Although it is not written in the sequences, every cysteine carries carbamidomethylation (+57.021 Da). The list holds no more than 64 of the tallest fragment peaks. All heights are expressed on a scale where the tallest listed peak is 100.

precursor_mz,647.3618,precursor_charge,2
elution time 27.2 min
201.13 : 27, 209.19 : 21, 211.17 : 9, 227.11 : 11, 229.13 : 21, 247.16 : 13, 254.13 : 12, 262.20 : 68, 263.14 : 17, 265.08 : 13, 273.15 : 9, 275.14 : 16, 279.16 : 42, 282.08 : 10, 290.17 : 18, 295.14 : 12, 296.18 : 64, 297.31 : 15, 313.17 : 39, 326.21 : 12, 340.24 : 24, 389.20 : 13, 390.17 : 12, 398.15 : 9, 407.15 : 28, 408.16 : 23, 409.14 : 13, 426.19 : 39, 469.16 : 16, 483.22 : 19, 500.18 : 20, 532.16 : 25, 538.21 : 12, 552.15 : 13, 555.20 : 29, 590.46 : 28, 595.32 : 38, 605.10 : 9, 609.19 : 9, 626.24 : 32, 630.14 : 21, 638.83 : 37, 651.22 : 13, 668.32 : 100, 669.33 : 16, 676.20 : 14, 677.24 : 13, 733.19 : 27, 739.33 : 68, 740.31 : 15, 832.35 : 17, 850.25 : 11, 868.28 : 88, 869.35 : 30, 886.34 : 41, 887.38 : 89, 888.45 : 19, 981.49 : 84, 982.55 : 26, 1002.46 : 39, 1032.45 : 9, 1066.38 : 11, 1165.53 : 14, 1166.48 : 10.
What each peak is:
- 290.17: y2
- 295.14: b2-H2O
- 296.18: b2-NH3
- 313.17: b2
- 398.15: a3
- 426.19: b3
- 483.22: y4-NH3
- 500.18: y4
- 538.21: b4-NH3
- 555.20: b4
- 590.46: y10++
- 609.19: b5-NH3
- 626.24: b5
- 638.83: parent-H2O++
- 668.32: y6
- 669.33: y6 M+1
- 739.33: y7
- 740.31: y7 M+1
- 868.28: y8
- 869.35: y8 M+1
- 981.49: y9
- 982.55: y9 M+1
Likeliest peptide: NK[Butyryl]LEAPAPIDR, 0.90
Chemical formula: C57H96N16O18
Precursor mass error: +0.2 ppm
Share of listed intensity explained: 47%
Backbone bonds with an ion: 7 of 10
Protein: Glutamine synthetase (glnA, P12425)
Protein positions: 360-370
Species: Bacillus subtilis
Neutral mass: 1292.709 Da
Order taken from the database: P6-A7, P8-I9, D10-R11

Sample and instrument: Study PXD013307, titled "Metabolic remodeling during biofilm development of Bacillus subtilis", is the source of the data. Biological source: Bacillus subtilis subsp. subtilis NCIB 3610 = ATCC 6051 = DSM 10. The sample: strain: NCIB 3610; material: pellicle biofilm cells; time: 28 h. For digestion, trypsin was used. These are HCD spectra. Fragment m/z values are accurate only to about 0.5.